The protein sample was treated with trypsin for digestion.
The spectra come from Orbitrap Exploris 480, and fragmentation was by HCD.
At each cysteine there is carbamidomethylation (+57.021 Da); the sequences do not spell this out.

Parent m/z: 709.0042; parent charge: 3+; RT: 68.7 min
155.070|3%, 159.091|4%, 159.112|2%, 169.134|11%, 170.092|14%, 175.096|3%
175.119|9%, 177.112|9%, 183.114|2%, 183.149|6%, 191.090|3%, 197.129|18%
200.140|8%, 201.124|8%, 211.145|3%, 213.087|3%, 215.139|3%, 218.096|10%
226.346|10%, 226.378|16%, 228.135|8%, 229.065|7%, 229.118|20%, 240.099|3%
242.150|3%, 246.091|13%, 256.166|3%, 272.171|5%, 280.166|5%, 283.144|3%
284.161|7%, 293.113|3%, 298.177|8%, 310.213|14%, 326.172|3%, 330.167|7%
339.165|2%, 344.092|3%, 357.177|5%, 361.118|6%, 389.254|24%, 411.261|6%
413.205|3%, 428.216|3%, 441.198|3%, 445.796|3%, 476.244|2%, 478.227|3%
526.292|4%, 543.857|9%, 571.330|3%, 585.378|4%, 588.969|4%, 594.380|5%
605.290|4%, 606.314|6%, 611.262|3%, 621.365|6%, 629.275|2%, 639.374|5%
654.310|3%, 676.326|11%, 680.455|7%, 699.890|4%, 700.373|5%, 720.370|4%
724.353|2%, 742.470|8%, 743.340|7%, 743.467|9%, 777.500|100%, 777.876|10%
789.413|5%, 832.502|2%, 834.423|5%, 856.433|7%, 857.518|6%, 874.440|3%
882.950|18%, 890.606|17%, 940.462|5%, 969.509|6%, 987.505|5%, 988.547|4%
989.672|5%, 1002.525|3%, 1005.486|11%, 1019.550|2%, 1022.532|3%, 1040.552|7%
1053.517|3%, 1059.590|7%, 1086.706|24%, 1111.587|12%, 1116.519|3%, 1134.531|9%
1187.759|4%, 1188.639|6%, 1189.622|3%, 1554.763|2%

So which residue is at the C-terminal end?
The residue is arginine (R).

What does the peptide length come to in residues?
Its length is 19 residues.

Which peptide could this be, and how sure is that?
NMDPLN[Deamidated]DNVAALLHQSTDR
Probability correct: 85%
Alternatives: NMDPLNDN[Deamidated]VAALLHQSTDR, probability 15%

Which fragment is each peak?
y16++ 882.950, b2 246.091, y10 1111.587, y14++ 777.876, a2 218.096, y1 175.119, y9 1040.552, y7 856.433, b2-NH3 229.065, y6 743.340, y8 969.509, b3 361.118, y17++ 940.462, y15++ 834.423, y16+++ 588.969, y13++ 720.370, y16-NH3++ 874.440, b3-NH3 344.092, y4 478.227, y9-H2O 1022.532, y14 1554.763